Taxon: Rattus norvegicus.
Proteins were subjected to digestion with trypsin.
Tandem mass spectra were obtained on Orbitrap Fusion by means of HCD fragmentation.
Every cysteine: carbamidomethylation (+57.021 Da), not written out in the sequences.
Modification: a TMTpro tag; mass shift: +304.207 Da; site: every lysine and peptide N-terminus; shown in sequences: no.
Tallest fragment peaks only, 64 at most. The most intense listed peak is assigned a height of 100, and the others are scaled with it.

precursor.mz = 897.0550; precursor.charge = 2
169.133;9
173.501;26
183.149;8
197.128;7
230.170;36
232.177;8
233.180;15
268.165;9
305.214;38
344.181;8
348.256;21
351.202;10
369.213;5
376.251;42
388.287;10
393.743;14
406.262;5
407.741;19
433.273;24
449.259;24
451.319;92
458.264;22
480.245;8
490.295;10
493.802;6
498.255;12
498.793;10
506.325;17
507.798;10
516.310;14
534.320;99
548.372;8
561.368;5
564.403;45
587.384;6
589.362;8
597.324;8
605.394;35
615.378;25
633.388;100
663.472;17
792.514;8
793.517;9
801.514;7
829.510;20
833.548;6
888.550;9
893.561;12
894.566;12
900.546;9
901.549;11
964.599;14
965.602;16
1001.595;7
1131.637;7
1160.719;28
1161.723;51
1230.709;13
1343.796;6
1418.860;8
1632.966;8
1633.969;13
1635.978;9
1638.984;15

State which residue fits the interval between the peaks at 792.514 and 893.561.
The spacing of 101.047 matches threonine (T), whose residue mass is 101.048.

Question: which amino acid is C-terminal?
Lysine (K).

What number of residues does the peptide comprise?
Residues: 12.

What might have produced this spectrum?
  AGTVPVATEVLK	0.99

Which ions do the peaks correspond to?
b4 633.388; b3 534.320; y1 451.319; y2 564.403; b1 376.251; tag ion 305.214; a4 605.394; y8 1160.719; b4-H2O 615.378; b2 433.273; a1 348.256; b6 829.510; y3 663.472; a3 506.325; y6 isotope 965.602; y6 964.599; b3-H2O 516.310; y5 isotope 894.566; y5 893.561; internal PVATE 498.255; b7 isotope 901.549; b7 900.546; internal PVA 268.165; internal VP-CO 169.133; y4 792.514; internal PVATEV 597.324; b8 1001.595; internal VP 197.128; a6 801.514; internal PVAT 369.213

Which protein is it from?
RCG43087, isoform CRA_a (Plekha2, A6IW22), residues 119 to 130.